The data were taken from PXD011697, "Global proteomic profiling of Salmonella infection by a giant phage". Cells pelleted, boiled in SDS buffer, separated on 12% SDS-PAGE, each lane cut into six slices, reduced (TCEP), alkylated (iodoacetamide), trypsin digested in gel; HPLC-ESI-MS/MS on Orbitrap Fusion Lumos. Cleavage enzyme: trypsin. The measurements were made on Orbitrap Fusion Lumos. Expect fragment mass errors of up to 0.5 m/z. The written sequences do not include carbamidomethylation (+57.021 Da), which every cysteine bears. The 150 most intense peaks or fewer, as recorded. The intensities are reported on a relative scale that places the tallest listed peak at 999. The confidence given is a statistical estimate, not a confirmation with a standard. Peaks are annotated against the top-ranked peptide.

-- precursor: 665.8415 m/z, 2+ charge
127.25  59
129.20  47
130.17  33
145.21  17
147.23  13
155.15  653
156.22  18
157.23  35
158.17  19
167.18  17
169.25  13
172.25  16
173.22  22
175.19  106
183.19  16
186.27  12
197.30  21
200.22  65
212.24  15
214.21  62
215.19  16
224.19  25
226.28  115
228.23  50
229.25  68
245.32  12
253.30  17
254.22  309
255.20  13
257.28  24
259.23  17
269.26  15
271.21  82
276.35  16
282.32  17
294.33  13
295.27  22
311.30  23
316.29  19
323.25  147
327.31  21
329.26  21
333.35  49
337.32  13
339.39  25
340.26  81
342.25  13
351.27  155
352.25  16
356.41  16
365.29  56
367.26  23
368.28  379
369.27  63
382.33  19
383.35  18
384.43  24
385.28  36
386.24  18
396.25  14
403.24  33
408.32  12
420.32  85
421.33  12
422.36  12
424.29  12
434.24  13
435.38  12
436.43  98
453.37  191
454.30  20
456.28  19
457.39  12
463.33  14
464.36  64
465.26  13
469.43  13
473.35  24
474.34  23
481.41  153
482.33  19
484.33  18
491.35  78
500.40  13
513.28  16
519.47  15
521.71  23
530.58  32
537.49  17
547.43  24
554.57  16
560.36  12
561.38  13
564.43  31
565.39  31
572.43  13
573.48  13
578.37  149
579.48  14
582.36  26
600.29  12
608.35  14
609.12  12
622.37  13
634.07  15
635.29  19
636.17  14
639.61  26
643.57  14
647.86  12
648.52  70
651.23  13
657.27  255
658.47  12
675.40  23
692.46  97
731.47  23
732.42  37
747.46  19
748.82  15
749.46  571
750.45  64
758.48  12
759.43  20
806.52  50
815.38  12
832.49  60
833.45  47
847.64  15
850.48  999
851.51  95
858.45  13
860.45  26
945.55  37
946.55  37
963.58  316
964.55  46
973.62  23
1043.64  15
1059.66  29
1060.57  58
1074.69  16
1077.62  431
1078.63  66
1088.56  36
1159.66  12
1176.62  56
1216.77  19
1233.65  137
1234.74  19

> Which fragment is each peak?
- y1 +R, 175.19
- y3 +GT, 333.35
- y4 +S, 420.32
- y5 +A, 491.35
- y6 +S, 578.37
- y7 +N, 692.46
- y8 +G, 749.46
- y9 +T, 850.48
- y10 +L, 963.58
- y11 +N, 1077.62
- y12 +V, 1176.62
- y13 +G, 1233.65
- b2 +PG, 155.15
- b3 +V, 254.22
- b4 +N, 368.28
- b5 +L, 481.41
- b6 +T, 582.36
- y1-H2O, 157.23
- y4-NH3, 403.24
- y7-NH3, 675.40
- y8-H2O, 731.47
- y8-NH3, 732.42
- y9-H2O, 832.49
- y10-H2O, 945.55
- y10-NH3, 946.55
- y11-H2O, 1059.66
- y11-NH3, 1060.57
- b4-NH3, 351.27
- b5-NH3, 464.36
- b6-H2O, 564.43
- a2, 127.25
- a3, 226.28
- a4, 340.26
- a5, 453.37
- b4-NH3 iso1, 352.25
- b4 iso1, 369.27
- y4 iso1, 421.33
- b5-NH3 iso1, 465.26
- b5 iso1, 482.33
- y6 iso1, 579.48
- y8 iso1, 750.45
- y9 iso1, 851.51
- y10 iso1, 964.55
- y11 iso1, 1078.63
- y13 iso1, 1234.74

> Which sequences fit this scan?
1. PGVNLTGNSASGTR	very strong

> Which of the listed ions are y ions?
y1, y3, y4, y5, y6, y7, y8, y9, y10, y11, y12 and y13.